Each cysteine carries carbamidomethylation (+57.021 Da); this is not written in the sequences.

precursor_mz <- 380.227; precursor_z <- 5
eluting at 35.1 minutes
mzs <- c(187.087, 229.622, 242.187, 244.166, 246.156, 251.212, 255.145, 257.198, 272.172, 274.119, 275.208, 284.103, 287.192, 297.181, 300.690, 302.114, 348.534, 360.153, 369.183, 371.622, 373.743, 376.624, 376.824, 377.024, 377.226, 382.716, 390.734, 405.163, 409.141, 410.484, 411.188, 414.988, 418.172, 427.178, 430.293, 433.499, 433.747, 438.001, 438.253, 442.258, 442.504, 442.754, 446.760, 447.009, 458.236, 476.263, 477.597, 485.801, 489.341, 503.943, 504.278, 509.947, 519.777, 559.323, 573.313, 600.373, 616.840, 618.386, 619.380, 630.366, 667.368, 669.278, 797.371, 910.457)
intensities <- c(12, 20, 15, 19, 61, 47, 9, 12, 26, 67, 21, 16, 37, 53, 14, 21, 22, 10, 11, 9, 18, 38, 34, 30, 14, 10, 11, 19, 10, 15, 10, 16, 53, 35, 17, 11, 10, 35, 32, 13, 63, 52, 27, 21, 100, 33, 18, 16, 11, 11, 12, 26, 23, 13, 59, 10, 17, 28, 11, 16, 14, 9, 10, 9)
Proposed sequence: LKKPPTDEELKETIKK 0.99
Modified residues: none
Molecular formula: C85H149N21O27
Backbone bonds with an ion: 12 of 15
Neutral mass: 1896.099 Da
Order not shown by the fragments: L1-K2
Assigned peaks: 275.21 y2, 489.34 y4, 618.39 y5, 373.74 y6++, 287.19 y7+++, 559.32 y9++, 616.84 y10++, 667.37 y11++, 477.60 y12+++, 509.95 y13+++, 242.19 b2, 390.73 b7++, 519.78 b9++, 503.94 b13+++, 257.20 y2-H2O, 600.37 y5-H2O, 300.69 y5-H2O++, 485.80 y8-H2O++, 376.62 precursor-H2O^5, 376.82 precursor-NH3^5, 411.19 internal PPTD, 669.28 internal PPTDEE, 377.02 precursor-NH3^5 13C, 377.23 precursor-NH3^5 13C2, 504.28 b13+++ 13C

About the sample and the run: Source species: Homo sapiens. Recorded for this sample: strain: HCT116; material: cultured cells; health: colorectal cancer; extract: HAMMOC TiO2 phosphopeptide enrichment; method: single-shot label-free LC-MS/MS, Q Exactive; peptide input: 500 µg. Protein cleavage by trypsin. Fragmentation = HCD.